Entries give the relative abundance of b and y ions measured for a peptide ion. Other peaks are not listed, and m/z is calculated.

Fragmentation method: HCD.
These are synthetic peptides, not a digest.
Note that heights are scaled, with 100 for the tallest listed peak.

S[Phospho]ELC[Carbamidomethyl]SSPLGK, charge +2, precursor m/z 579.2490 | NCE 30
147.113 | 9 "y1"; 204.134 | 14 "y2"
297.048 | 7 "b2"; 317.218 | 2 "y3"
374.687 | 5 "y7++"; 410.132 | 8 "b3"
414.271 | 20 "y4"; 431.229 | 14 "y8++"
501.303 | 11 "y5"; 588.335 | 35 "y6"
748.366 | 100 "y7"; 861.450 | 21 "y8"
990.492 | 2 "y9"

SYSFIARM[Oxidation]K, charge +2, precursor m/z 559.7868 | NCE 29
147.113 | 13 "y1"; 251.103 | 53 "b2"
294.148 | 5 "y2"; 317.689 | 7 "y5++"
338.135 | 28 "b3"; 391.223 | 16 "y6++"
434.739 | 82 "y7++"; 450.249 | 11 "y3"
485.203 | 3 "b4"; 516.271 | 21 "y8++"
521.286 | 47 "y4"; 634.370 | 41 "y5"
781.439 | 35 "y6"; 825.425 | 6 "b7"
868.471 | 100 "y7"; 972.461 | 2 "b8"

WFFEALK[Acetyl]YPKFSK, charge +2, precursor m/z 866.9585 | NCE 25
147.113 | 8 "y1"; 234.145 | 22 "y2"
334.155 | 61 "b2"; 381.213 | 19 "y3"
481.223 | 21 "b3"; 509.308 | 5 "y4"
562.329 | 7 "y9++"; 606.361 | 90 "y5"
610.266 | 17 "b4"; 626.850 | 3 "y10++"
681.303 | 19 "b5"; 700.385 | 100 "y11++"
750.390 | 1 "b11++"; 769.424 | 86 "y6"
773.919 | 40 "y12++"; 793.906 | 2 "b12++"
794.387 | 25 "b6"; 939.530 | 72 "y7"
964.493 | 29 "b7"; 1052.614 | 51 "y8"
1123.651 | 55 "y9"; 1127.556 | 25 "b8"
1252.694 | 40 "y10"; 1352.704 | 2 "b10"
1399.762 | 68 "y11"; 1499.772 | 12 "b11"
1546.830 | 4 "y12"; 1586.804 | 4 "b12"